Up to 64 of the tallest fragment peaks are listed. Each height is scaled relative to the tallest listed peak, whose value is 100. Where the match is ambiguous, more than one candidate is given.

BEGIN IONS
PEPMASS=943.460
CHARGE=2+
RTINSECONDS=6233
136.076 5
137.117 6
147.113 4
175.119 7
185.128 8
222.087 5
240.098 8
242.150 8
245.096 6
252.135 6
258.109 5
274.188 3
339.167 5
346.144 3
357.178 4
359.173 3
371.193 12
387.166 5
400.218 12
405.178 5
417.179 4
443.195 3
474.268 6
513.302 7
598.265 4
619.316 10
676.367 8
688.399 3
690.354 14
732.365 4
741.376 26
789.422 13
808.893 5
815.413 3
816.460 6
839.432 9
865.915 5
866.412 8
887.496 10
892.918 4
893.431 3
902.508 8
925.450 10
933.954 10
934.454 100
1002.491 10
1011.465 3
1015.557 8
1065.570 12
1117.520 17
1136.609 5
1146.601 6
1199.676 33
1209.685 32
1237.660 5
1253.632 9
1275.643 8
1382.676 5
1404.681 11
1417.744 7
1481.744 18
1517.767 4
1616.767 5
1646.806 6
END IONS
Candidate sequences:
  (+42.01)-QSFPM(+15.99)TAYIVAGTQASR (highly likely, 90%)
Modifications: acetylation on the N-terminus and oxidation on M5
Chemical formula: C82H128N22O27S
Theoretical neutral mass: 1884.9040 Da
Backbone bonds with an ion: 10 of 16
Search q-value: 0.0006
Precursor neutral mass: 1884.905 Da
Labelled peaks: 175.119 y1 +R; 619.316 y6; 690.354 y7 +A; 789.422 y8 +V; 902.508 y9 +I; 1065.570 y10 +Y; 1136.609 y11 +A; 1237.660 y12 +T; 1481.744 y14 +PM(+15.99); 741.376 y14++; 258.109 b2 +(+42.01)-QS; 405.178 b3 +F; 1417.744 y14-CH4SO; 732.365 y14-H2O++; 240.098 b2-H2O; 387.166 b3-H2O; 934.454 precursor-H2O++; 245.096 int. PM(+15.99); 346.144 int. PM(+15.99)T; 417.179 int. PM(+15.99)TA; 136.076 imm(Y)

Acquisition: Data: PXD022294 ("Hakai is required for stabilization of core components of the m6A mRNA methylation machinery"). Sample species: Drosophila melanogaster. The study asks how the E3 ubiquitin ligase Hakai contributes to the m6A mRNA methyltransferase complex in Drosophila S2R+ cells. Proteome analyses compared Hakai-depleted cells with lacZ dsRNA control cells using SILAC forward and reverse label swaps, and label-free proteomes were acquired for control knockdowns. Conditions of this sample: strain: S2R+; material: cells; silac mix: Hakai knockdown (heavy) vs lacZ control knockdown (light), forward. Digest: trypsin. Run on Q Exactive Plus, fragmented with HCD.